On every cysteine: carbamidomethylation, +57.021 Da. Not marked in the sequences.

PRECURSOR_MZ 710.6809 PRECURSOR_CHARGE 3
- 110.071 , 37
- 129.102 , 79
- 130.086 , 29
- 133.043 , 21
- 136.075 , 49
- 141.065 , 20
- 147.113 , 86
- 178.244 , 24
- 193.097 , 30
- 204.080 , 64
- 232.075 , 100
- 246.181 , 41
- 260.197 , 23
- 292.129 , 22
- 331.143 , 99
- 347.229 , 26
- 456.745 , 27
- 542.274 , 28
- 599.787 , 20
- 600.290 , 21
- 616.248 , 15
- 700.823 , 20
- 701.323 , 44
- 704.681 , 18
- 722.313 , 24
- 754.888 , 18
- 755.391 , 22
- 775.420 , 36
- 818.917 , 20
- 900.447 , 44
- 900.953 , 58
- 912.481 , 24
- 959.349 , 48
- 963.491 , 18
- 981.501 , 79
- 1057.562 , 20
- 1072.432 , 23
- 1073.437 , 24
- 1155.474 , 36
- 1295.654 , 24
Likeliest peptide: CAVYQNVDAKPHTDAAEIK
Reliability: fairly confident
Modifications: only the fixed ones
Chemical formula: C91H144N26O31S
Precursor error: -0.1 ppm
Intensity explained: 62%
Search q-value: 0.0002
Measured neutral mass: 2129.021 Da
Fragment matches:
- 110.071 , 37 [immonium H]
- 129.102 , 79 [y1-H2O]
- 130.086 , 29 [y1-NH3]
- 133.043 , 21 [a1]
- 136.075 , 49 [immonium Y]
- 141.065 , 20 [none]
- 147.113 , 86 [y1]
- 178.244 , 24 [none]
- 193.097 , 30 [none]
- 204.080 , 64 [a2]
- 232.075 , 100 [b2]
- 246.181 , 41 [none]
- 260.197 , 23 [y2]
- 292.129 , 22 [int(YQ)]
- 331.143 , 99 [b3]
- 347.229 , 26 [none]
- 456.745 , 27 [none]
- 542.274 , 28 [none]
- 599.787 , 20 [none]
- 600.290 , 21 [none]
- 616.248 , 15 [none]
- 700.823 , 20 [none]
- 701.323 , 44 [none]
- 704.681 , 18 [precursor-H2O³⁺]
- 722.313 , 24 [none]
- 754.888 , 18 [y14²⁺]
- 755.391 , 22 [y14²⁺ isotope]
- 775.420 , 36 [none]
- 818.917 , 20 [y15²⁺]
- 900.447 , 44 [y16²⁺]
- 900.953 , 58 [y16²⁺ isotope]
- 912.481 , 24 [none]
- 959.349 , 48 [none]
- 963.491 , 18 [y9-H2O]
- 981.501 , 79 [y9]
- 1057.562 , 20 [none]
- 1072.432 , 23 [none]
- 1073.437 , 24 [none]
- 1155.474 , 36 [none]
- 1295.654 , 24 [y12]

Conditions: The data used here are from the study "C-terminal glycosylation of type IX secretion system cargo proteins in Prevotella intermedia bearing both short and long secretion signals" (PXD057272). The sample originates from Prevotella intermedia ATCC 25611 = DSM 20706. Experimental condition: strain: ATCC 25611; medium: brain-heart infusion and tryptic soy broth with hemin, vitamin K and cysteine; time: 24 h growth. Protease: trypsin. The peptides were measured on Orbitrap Fusion Lumos.